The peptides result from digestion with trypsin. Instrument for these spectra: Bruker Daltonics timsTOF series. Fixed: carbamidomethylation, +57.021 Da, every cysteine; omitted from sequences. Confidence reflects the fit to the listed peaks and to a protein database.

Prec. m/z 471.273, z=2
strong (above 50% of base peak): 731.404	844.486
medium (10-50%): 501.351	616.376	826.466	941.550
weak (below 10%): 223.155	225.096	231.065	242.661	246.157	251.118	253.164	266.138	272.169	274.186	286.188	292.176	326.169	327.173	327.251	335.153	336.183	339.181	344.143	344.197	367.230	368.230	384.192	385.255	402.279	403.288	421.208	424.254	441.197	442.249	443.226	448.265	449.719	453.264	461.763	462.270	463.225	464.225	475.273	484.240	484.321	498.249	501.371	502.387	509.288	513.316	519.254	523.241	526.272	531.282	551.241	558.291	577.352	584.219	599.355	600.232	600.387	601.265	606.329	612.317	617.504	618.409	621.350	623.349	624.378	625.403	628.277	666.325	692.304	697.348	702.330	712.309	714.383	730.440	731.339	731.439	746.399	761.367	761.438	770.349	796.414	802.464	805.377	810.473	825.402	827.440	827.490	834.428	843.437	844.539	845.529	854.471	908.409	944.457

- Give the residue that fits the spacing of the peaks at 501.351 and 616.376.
  The residue matching the gap of 115.025 is aspartate (D), residue mass 115.027.

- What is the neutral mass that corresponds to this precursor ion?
  The m/z less the proton mass (1.00728), all multiplied by 2, is 940.531 Da.

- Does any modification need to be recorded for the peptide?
  Modifications to report: none.

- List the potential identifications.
  1. PLDDVKVR | confident

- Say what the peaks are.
  274.186 -> y2, 326.169 -> b3, 344.143 -> int(LDD), 385.255 -> y3-NH3, 402.279 -> y3, 441.197 -> b4, 462.270 -> precursor-H2O++, 484.321 -> y4-NH3, 501.351 -> y4, 599.355 -> y5-NH3, 616.376 -> y5, 714.383 -> y6-NH3, 731.404 -> y6, 826.466 -> y7-H2O, 844.486 -> y7

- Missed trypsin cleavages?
  1 skipped, after K6.

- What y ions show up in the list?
  y2, y3, y4, y5, y6 and y7.